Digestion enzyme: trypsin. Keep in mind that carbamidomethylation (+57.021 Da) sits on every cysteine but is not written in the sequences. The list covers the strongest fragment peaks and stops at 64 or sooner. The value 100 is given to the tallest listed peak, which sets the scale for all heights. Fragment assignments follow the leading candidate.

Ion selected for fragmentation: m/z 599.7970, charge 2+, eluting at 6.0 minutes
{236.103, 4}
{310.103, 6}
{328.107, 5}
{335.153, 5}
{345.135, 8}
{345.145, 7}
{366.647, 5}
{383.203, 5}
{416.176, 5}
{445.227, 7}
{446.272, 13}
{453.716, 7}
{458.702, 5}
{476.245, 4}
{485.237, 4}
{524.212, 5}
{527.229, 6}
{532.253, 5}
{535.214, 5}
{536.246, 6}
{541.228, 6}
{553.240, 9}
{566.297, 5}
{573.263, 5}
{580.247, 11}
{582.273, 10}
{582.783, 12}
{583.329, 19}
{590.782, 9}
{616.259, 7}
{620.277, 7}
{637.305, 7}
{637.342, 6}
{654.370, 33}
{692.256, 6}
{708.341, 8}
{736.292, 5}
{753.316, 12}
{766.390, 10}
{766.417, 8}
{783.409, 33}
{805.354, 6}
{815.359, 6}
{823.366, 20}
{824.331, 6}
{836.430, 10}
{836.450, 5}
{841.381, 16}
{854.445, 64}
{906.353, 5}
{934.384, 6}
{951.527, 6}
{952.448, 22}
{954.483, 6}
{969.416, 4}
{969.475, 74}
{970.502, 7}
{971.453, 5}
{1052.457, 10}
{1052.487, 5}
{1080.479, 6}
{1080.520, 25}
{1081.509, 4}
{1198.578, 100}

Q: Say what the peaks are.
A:
y4: 446.272
y5: 583.329
y6: 654.370
y7: 783.409
y8: 854.445
y9: 969.475
y9^2+: 485.237
b3: 345.145
b4: 416.176
b6: 616.259
b7: 753.316
b10: 1052.487
y5-NH3: 566.297
y6-NH3: 637.342
y7-NH3: 766.390
y7-H2O^2+: 383.203
y8-H2O: 836.430
y9-NH3: 952.448
y9-H2O^2+: 476.245
y10-NH3: 1080.520
b7-NH3: 736.292
b9-H2O: 906.353
precursor-H2O^2+: 590.782
precursor: 1198.578

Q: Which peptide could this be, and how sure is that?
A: TQDAEAHGNKK (99%)

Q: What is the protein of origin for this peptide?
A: EF-hand calcium-binding domain-containing protein 5 (Efcab5, A0JP43), residues 912 to 922.

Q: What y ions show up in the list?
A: y4, y5, y6, y7, y8 and y9.